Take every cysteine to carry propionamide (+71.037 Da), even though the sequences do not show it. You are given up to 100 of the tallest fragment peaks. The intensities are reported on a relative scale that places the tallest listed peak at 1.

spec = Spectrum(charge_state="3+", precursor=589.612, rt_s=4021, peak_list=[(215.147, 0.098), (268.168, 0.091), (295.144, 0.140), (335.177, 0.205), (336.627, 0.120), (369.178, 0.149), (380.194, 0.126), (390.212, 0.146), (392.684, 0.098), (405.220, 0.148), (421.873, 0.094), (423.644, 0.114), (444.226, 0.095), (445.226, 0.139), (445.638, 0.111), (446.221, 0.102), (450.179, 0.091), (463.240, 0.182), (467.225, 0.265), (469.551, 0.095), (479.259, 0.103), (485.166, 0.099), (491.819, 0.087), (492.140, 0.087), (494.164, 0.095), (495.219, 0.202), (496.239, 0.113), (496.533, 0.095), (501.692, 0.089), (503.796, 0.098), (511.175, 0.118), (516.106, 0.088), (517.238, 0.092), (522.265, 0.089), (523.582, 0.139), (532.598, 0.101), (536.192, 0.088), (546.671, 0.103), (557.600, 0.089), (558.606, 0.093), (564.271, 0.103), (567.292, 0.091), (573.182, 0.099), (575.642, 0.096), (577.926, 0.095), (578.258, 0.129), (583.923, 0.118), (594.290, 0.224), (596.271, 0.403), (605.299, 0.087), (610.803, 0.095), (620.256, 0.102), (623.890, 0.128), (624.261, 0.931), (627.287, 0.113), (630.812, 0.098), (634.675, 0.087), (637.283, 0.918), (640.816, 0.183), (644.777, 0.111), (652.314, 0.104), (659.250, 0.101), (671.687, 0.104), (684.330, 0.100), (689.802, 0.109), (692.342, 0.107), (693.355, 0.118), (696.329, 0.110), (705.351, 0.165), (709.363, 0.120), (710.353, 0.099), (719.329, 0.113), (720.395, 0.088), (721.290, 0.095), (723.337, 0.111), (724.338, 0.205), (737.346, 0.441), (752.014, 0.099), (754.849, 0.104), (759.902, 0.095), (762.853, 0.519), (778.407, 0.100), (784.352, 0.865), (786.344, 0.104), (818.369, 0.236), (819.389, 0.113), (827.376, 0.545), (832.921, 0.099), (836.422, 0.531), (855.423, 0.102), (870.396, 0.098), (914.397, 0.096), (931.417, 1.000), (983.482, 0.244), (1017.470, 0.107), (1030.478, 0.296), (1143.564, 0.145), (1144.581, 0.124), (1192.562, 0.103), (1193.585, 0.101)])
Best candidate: LEDEHLVFFCQMGK
Match confidence: 99%
Next best: none
Modifications: only the fixed ones | Calculated mass: 1765.8168 Da | Intensity explained: 55% | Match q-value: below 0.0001 | From protein: Thiosulfate:glutathione sulfurtransferase (TSTD1, Q8NFU3) | Position in protein: 70-83 | Protein's organism: Homo sapiens | Measured neutral mass: 1765.814 Da | Order taken from the database: M12-K14
Identified fragments: y7 (931.417) | b5 (624.261) | y5 (637.283) | y6 (784.352) | y13++ (827.376) | b7 (836.422) | y12++ (762.853) | b6 (737.346) | a5 (596.271) | y8 (1030.478) | b8 (983.482) | y13-H2O++ (818.369) | y3 (335.177) | int DEHL (495.219) | y10++ (640.816) | y4 (463.240) | y11++ (705.351) | b6++ (369.178) | y9 (1143.564) | int FF (295.144) | y4-H2O (445.226) | int EHL (380.194) | b6-H2O (719.329) | y11-H2O++ (696.329) | int EHLV (479.259) | y5-NH3 (620.256) | y6++ (392.684) | y7-NH3 (914.397) | int FCQ (450.179)

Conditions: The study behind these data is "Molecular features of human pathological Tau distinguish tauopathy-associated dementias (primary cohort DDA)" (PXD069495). Sampled organism(s): Homo sapiens. Experimental condition: material: cerebral cortex; clinical group: chronic traumatic encephalopathy; extract: sarkosyl-insoluble fraction. Proteins were cut into peptides with trypsin. Recorded on timsTOF Pro.